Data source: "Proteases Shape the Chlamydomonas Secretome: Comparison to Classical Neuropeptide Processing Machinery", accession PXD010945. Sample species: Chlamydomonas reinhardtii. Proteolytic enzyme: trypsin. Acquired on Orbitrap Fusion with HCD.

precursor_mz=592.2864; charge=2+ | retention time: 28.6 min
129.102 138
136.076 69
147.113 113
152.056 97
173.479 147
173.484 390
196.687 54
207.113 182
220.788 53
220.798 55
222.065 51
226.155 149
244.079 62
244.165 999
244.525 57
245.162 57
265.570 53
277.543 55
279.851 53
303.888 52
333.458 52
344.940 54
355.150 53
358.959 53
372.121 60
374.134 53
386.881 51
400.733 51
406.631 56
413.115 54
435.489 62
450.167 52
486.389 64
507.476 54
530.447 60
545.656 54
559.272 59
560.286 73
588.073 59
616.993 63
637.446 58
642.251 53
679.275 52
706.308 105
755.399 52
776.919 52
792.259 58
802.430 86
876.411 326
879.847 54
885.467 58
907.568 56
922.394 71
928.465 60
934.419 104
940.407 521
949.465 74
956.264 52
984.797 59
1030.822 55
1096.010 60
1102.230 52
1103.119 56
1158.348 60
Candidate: AYM(+15.99)DSLKDPK - 90%
Error: -0.7 ppm | Protein match: fructose-bisphosphatase (CHLRE_12g510650v5, A8IKQ0) | Protein positions: 305-314 | Organism: Chlamydomonas reinhardtii | Observed mass: 1182.558 Da
Peak identities: 129.102 -> y1-H2O+ | 136.076 -> immonium Y | 147.113 -> y1+ | 207.113 -> a2+ | 226.155 -> y2-H2O+ | 244.165 -> y2+ | 560.286 -> p-CH4SO++ | 679.275 -> b6-H2O+ | 802.430 -> y7+ | 876.411 -> b8-CH4SO+ | 885.467 -> y8-CH4SO+ | 922.394 -> b8-H2O+ | 940.407 -> b8+ | 949.465 -> y8+